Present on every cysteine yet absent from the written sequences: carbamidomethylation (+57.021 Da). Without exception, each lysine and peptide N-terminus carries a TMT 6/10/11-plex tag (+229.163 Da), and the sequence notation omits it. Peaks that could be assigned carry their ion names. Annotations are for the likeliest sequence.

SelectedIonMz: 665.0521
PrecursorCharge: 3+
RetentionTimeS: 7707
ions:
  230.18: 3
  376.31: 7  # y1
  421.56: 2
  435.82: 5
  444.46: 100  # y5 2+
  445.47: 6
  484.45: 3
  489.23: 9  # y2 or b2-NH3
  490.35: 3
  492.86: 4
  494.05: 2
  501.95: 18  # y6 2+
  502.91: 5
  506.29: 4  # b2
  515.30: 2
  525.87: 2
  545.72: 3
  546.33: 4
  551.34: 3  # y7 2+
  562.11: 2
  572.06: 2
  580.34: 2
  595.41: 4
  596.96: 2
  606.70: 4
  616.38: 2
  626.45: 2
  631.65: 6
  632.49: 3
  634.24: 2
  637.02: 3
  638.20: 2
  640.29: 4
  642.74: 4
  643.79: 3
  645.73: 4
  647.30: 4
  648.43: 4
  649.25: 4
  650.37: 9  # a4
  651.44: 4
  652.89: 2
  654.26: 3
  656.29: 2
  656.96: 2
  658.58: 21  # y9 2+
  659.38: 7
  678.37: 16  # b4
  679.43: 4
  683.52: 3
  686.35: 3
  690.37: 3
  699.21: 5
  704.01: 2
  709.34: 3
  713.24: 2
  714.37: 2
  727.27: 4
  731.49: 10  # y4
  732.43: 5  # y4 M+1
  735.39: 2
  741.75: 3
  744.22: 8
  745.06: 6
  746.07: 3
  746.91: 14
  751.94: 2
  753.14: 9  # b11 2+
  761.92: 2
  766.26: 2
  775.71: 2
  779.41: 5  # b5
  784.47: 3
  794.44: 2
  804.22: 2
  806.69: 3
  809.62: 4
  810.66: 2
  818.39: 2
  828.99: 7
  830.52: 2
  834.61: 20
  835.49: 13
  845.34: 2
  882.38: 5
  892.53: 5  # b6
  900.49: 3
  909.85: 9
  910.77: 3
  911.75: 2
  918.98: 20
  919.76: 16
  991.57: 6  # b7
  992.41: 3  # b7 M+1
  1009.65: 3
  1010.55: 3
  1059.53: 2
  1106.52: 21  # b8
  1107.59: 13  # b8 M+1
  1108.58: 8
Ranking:
#1 FEGDTLVN(+0.98)RIELK (very strong, 98%)
Calculated mass: 1992.1297 Da
Error: +2.4 ppm
Matched intensity: 44%
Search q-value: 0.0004
From protein: Green fluorescent protein (GFP, P42212)
Location: 114-126
Protein's organism: Aequorea victoria

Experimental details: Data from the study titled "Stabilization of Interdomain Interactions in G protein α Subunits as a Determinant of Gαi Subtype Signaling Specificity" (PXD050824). Source species: Homo sapiens. On-bead tryptic digestion of proximity-labeled proteins, TMT 11-plex labeling, high-pH reversed-phase fractionation into eight fractions; nanoLC C18 50 cm, Orbitrap Fusion with multinotch SPS-MS3 quantitation. Protein cleavage by trypsin. MS2 spectra: CID, acquired on Orbitrap Fusion. Fragment masses are of low resolution, good to about 0.5 m/z.